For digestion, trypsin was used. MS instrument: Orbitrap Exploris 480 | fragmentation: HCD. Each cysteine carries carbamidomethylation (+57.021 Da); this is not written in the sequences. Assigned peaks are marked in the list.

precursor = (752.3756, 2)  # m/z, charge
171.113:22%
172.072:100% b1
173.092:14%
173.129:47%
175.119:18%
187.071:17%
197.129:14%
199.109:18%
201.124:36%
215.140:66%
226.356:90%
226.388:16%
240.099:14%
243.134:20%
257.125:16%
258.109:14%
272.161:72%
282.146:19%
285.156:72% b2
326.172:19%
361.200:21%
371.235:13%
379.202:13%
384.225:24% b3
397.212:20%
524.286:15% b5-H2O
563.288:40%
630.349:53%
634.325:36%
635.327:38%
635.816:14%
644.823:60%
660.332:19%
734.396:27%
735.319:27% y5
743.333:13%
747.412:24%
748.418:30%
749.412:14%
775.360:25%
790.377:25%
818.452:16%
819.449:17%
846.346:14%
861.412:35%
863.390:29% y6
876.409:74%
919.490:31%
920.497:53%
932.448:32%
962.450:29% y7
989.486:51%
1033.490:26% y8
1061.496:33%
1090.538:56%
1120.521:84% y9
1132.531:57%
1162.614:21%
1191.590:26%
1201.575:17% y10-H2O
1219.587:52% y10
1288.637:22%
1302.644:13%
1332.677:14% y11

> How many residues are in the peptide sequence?
Residue count: 12.

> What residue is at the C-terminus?
Lysine (K).

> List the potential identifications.
(carb)-QIVSAVQYCHQK, strong

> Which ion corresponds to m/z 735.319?
The signal at m/z 735.319 is annotated y5: the last 5 residues (YCHQK), charge 1+.

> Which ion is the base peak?
It is b1 at m/z 172.072: the first residue (Q), charge 1+.

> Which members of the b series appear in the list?
b1, b2 and b3.

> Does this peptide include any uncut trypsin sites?
No, none.